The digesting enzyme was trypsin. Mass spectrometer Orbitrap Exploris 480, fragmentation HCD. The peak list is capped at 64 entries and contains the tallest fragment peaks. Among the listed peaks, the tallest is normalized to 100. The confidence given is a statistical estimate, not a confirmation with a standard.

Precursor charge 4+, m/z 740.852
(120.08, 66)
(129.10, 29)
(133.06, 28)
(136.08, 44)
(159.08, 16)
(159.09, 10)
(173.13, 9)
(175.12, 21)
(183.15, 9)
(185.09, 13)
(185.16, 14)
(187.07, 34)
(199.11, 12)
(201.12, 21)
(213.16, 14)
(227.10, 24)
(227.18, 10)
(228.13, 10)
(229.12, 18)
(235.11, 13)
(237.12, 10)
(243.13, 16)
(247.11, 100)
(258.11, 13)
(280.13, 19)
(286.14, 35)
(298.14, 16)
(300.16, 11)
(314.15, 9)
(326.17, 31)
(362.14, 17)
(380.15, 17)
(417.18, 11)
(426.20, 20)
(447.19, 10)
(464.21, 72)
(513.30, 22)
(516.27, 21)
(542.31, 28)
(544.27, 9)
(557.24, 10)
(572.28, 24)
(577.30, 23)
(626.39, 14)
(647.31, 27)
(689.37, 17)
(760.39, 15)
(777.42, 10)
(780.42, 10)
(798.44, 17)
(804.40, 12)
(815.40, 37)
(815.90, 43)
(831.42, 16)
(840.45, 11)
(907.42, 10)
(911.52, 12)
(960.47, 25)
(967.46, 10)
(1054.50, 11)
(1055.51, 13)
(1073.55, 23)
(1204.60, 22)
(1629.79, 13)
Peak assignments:
| m/z | ion |
|---|---|
| 120.08 | Imm-F |
| 815.90 | y14++ iso1 |
| 815.40 | y14++ |
| 286.14 | b3 |
| 187.07 | b2 |
| 326.17 | internal EVP |
| 647.31 | y5 |
| 960.47 | y8 |
| 1073.55 | y9 |
| 1204.60 | y10 |
| 516.27 | y4 |
| 175.12 | y1 |
| 426.20 | internal PEAQ |
| 280.13 | internal PEA-H2O |
| 831.42 | y7 |
| 159.08 | a2 |
| 298.14 | internal PEA |
| 760.39 | y6 |
| 1629.79 | y14 |
| 258.11 | internal EAG |
| 417.18 | b4 |
| 300.16 | internal VEA |
| 557.24 | internal PEAQM |
Putative peptide: DAVMMVEAGAQEVPEAQMLEAIMFGHR
Probability correct: 90%
PTMs: none
Calculated mass: 2959.3700 Da
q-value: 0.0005
Observed mass: 2959.379 Da